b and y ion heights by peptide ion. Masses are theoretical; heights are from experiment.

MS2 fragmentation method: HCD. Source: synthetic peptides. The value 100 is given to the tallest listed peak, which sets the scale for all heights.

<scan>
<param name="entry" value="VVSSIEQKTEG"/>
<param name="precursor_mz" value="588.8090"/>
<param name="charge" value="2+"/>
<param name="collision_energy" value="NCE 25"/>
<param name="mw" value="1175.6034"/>
<mzs>199.14 205.08 286.18 306.13 373.21 434.22 486.29 486.77 489.74 539.27 551.29 562.28 615.33 691.33 804.41 891.44 972.54 978.47 1077.54</mzs>
<intensities>66.0 4.0 16.0 2.0 3.0 13.0 5.0 4.0 13.0 9.0 10.0 14.0 3.0 33.0 10.0 13.0 9.0 100.0 5.0</intensities>
<label>"b2" "y2" "b3" "y3" "b4" "y4" "b5" "b9++" "y9++" "y10++" "b10++" "y5" "b6" "y6" "y7" "y8" "b9" "y9" "y10"</label>
</scan>

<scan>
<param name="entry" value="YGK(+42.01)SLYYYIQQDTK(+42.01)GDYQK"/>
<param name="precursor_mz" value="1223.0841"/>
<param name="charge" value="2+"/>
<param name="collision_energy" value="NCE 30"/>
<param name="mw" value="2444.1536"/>
<mzs>147.11 275.17 391.20 438.23 478.23 553.26 591.31 610.28 754.38 780.39 881.44 917.44 918.45 996.46 1080.50 1124.52 1193.59 1252.58 1365.66 1528.73 1691.79 1854.85</mzs>
<intensities>5.0 13.0 100.0 32.0 29.0 13.0 26.0 55.0 24.0 28.0 50.0 15.0 11.0 46.0 14.0 35.0 6.0 56.0 53.0 54.0 42.0 19.0</intensities>
<label>"y1" "y2" "b3" "y3" "b4" "y4" "b5" "y5" "b6" "y6" "y7" "b7" "b14++" "y8" "b8" "y9" "b9" "y10" "y11" "y12" "y13" "y14"</label>
</scan>

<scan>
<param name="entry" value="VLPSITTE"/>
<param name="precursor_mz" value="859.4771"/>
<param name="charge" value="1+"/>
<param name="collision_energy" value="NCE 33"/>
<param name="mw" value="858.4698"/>
<mzs>148.06 213.16 249.11 310.21 350.16 397.24 463.24 510.33 647.32 760.41</mzs>
<intensities>3.0 24.0 24.0 4.0 15.0 20.0 8.0 5.0 100.0 4.0</intensities>
<label>"y1" "b2" "y2" "b3" "y3" "b4" "y4" "b5" "y6" "y7"</label>
</scan>

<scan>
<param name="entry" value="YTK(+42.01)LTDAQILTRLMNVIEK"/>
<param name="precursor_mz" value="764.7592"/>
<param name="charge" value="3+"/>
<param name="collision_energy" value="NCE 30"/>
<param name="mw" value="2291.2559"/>
<mzs>147.11 265.12 276.16 389.24 418.21 435.22 548.31 602.35 608.86 729.43 764.95 822.46 872.98 929.53 1014.58 1065.10 1216.71</mzs>
<intensities>8.0 15.0 14.0 11.0 12.0 25.0 7.0 4.0 2.0 3.0 46.0 29.0 100.0 92.0 45.0 8.0 3.0</intensities>
<label>"y1" "b2" "y2" "y3" "b7++" "b3" "b4" "y5" "y10++" "y12++" "y13++" "y14++" "y15++" "y16++" "y17++" "y18++" "y10"</label>
</scan>

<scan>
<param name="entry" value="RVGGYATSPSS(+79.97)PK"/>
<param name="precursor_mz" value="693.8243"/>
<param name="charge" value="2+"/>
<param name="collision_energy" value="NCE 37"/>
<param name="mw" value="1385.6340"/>
<mzs>147.11 244.17 302.66 353.19 370.22 411.16 533.28 595.25 604.32 682.28 705.37 792.40 889.45 976.48</mzs>
<intensities>15.0 66.0 6.0 3.0 3.0 3.0 13.0 5.0 19.0 2.0 22.0 100.0 22.0 12.0</intensities>
<label>"y1" "y2" "b6++" "b7++" "b4" "y3" "b5" "y5" "b6" "y6" "b7" "b8" "b9" "b10"</label>
</scan>

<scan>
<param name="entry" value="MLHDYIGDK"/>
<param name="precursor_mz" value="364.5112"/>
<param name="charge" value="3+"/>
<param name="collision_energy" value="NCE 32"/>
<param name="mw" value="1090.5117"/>
<mzs>147.11 249.11 262.14 319.16 382.19 415.70 424.20 432.25 480.74 497.22 660.28 710.34 847.39</mzs>
<intensities>56.0 3.0 28.0 100.0 11.0 1.0 42.0 24.0 3.0 33.0 7.0 23.0 4.0</intensities>
<label>"y1" "b4++" "y2" "y3" "b3" "b7++" "y7++" "y4" "y8++" "b4" "b5" "y6" "y7"</label>
</scan>

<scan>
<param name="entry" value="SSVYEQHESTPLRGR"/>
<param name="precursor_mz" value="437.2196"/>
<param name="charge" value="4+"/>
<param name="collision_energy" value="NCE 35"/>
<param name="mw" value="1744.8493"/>
<mzs>175.07 175.12 232.14 274.14 299.69 350.22 351.52 393.73 437.23 458.25 491.58 524.60 526.78 553.61 590.81 598.38 655.33 699.43 736.87 786.46 915.50</mzs>
<intensities>39.0 17.0 10.0 2.0 11.0 6.0 35.0 51.0 46.0 75.0 70.0 9.0 100.0 1.0 58.0 7.0 63.0 1.0 48.0 6.0 3.0</intensities>
<label>"b2" "y1" "y2" "b3" "y5++" "y6++" "y9+++" "y7++" "y11+++" "y8++" "y12+++" "y13+++" "y9++" "y14+++" "y10++" "y5" "y11++" "y6" "y12++" "y7" "y8"</label>
</scan>